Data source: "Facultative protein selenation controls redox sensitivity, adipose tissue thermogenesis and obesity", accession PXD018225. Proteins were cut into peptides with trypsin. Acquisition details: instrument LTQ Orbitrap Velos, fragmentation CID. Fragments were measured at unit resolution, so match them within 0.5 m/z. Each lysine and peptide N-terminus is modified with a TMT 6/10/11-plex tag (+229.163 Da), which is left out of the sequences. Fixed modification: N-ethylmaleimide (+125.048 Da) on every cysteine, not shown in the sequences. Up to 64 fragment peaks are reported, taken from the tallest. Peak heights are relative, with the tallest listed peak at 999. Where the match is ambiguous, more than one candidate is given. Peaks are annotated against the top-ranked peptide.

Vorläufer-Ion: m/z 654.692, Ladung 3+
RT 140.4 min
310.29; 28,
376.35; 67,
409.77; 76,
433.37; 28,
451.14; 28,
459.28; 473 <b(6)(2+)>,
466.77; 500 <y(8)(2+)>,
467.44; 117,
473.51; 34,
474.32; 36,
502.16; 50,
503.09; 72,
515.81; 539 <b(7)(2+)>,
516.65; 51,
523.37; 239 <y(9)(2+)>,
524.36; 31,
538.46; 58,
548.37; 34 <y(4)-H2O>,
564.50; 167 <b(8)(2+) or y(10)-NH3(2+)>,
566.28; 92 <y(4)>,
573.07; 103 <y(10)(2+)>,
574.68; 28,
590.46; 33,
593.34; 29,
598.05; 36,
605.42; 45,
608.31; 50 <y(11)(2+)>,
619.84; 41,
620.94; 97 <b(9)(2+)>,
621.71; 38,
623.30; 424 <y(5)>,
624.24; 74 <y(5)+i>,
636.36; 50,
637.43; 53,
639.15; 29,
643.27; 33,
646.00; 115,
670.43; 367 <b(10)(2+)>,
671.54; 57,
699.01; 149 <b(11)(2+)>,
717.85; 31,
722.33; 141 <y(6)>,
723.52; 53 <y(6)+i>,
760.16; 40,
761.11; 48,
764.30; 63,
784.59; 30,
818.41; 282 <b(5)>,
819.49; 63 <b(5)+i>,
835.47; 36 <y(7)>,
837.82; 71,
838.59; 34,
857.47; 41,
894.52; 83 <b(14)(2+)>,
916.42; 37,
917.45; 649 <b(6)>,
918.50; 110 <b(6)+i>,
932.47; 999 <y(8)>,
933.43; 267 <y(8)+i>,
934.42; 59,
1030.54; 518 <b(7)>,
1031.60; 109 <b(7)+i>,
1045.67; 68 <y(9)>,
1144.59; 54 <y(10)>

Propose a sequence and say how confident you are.
TDDWAVLPLVGDYLR (very strong, 99%)

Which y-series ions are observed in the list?
y4, y5, y6, y7, y8, y9, y10 and y11.

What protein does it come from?
AP-5 complex subunit beta-1 (Ap5b1, Q3TAP4), residues 857 to 871.

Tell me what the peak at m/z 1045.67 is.
m/z 1045.67 is identified as y(9), representing the last 9 residues (LPLVGDYLR), charge 1+.

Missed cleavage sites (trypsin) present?
Count: 0.